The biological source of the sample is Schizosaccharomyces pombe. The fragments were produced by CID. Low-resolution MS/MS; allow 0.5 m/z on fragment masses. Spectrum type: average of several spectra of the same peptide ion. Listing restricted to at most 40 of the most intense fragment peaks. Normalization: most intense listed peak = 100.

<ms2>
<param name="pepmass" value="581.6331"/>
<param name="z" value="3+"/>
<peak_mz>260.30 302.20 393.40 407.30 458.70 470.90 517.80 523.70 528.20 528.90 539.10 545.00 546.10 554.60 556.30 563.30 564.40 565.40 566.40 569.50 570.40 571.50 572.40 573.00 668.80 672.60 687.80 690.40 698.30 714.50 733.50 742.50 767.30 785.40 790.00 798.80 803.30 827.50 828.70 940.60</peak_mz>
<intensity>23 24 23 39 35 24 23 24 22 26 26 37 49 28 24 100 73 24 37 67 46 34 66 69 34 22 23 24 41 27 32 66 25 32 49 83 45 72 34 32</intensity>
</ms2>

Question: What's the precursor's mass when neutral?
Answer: The calculation (m/z − 1.00728) × 3 returns 1741.877 Da.

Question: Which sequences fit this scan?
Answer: TTDAEATLLEQYFLK
Estimated probability: 0.99

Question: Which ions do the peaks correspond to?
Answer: y2+ (260.30); y3+ (407.30); y4+ (570.40); y5+ (698.30); y6+ (827.50); y7+ (940.60); y7++ (470.90); b7+ (690.40); b9++ (458.70); b10++ (523.70); b12++ (668.80); b13++ (742.50); b14++ (798.80); b8-H2O++ (393.40); b13-H2O++ (733.50); b14-H2O++ (790.00)